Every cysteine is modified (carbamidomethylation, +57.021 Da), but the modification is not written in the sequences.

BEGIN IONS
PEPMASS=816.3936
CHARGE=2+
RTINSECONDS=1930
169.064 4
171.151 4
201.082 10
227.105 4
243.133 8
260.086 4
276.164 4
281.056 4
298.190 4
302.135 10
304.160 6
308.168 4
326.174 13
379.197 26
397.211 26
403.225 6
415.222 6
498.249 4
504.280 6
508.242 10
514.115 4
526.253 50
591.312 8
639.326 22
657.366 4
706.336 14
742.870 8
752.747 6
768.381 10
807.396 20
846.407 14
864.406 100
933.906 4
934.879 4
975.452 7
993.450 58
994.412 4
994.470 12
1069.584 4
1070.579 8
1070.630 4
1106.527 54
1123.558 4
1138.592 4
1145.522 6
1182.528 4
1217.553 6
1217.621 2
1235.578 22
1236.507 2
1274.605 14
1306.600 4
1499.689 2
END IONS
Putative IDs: {"[Gln->pyro-Glu]-QLTAELEGTDSTVER": 0.99}
Matched intensity: 77% | Cleavages seen: 11 of 14 | Source protein: Carbonic anhydrase (CEY00_Acc32822, A0A2R6P3H7) | Location: 71-85 | Organism: Actinidia chinensis | Precursor neutral mass: 1630.773 Da | Residues the ladder does not order: Q1-T3, E14-R15
Ion assignments: y2 +ER 304.160, y3 +V 403.225, y4 +T 504.280, y5 +S 591.312, y6 +D 706.336, y7 +T 807.396, y8 +G 864.406, y9 +E 993.450, y10 +L 1106.527, y11 +E 1235.578, y12 +A 1306.600, b3 +[Gln->pyro-Glu]-QLT 326.174, b4 +A 397.211, b5 +E 526.253, b6 +L 639.326, b7 +E 768.381, y8-18 846.407, y9-18 975.452, y11-18 1217.553, b4-18 379.197, b5-18 508.242, internal-EL 243.133, internal-TAE 302.135, internal-LTAE 415.222

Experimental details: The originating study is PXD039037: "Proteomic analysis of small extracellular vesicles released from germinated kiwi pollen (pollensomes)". Organism(s): Actinidia chinensis. EVs pelleted by ultracentrifugation (100000 g) from germination medium, lysed in RIPA, S-trap trypsin digestion, RP-HPLC (C18 microflow) on TripleTOF 6600+, data-dependent acquisition (Top 30). Sample conditions: material: extracellular vesicles from pollen; treatment: germinated pollen; medium: germination medium (10% sucrose, boric acid, calcium nitrate). The peptides come from proteins digested with trypsin. Instrument: TripleTOF 6600.